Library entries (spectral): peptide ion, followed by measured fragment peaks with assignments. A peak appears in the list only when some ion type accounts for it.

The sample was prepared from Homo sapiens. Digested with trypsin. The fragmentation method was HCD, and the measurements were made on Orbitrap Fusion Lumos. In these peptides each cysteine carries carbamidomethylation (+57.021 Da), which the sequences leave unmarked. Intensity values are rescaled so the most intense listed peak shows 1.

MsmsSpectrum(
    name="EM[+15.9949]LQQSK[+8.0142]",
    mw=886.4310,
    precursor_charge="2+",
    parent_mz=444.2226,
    productMz=np.array([137.116,155.127,213.087,224.147,242.156,259.075,277.086,352.207,353.191,370.217,372.160,389.183,412.224,480.265,481.251,498.277,594.333,611.362,758.406]),
    intensity=np.array([0.26,0.19,0.20,0.07,0.35,0.76,0.10,0.25,0.33,0.37,0.15,0.05,0.08,0.24,0.46,0.28,0.13,1.00,0.08]),
    label=["y1-H2O+","y1+","b2-CH4SO+","y2-H2O+","y2+","b2-H2O+","b2+","y3-H2O+","y3-NH3+","y3+","b3-H2O+","internal M[+15.9949]LQ","p-CH4SO++","y4-H2O+","y4-NH3+","y4+","y5-NH3+","y5+","y6+"]
)
Match probability: 0.99

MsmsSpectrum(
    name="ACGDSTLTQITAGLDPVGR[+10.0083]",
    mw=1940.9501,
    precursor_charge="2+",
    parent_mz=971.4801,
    productMz=np.array([185.126,232.075,242.149,333.085,404.127,438.271,473.151,723.402,794.443,895.488,1008.567,1136.626,1237.676,1350.753,1451.821]),
    intensity=np.array([0.08,0.12,0.17,0.20,0.11,1.00,0.12,0.37,0.30,0.73,0.40,0.35,0.84,0.30,0.12]),
    label=["y1+","b2+","y2+","internal CGD","b4+","y4+","b5-H2O+","y7+","y8+","y9+","y10+","y11+","y12+","y13+","y14+"]
)
Match probability: 0.99

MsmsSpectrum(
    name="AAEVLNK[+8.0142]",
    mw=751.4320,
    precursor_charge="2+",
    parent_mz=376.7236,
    productMz=np.array([115.086,137.116,143.081,155.127,251.158,252.144,269.170,272.124,300.156,324.193,327.204,342.203,365.227,382.255,481.323,581.296,592.356,610.366,681.403]),
    intensity=np.array([0.81,0.61,0.56,0.31,0.09,0.26,1.00,0.12,0.20,0.07,0.04,0.07,0.11,0.63,0.50,0.19,0.24,0.48,0.25]),
    label=["a2+","y1-H2O+","b2+","y1+","y2-H2O+","y2-NH3+","y2+","b3+","internal AEV","internal EVL-H2O","internal VLN","internal EVL","y3-NH3+","y3+","y4+","b6-NH3+","y5-H2O+","y5+","y6+"]
)
Match probability: 0.99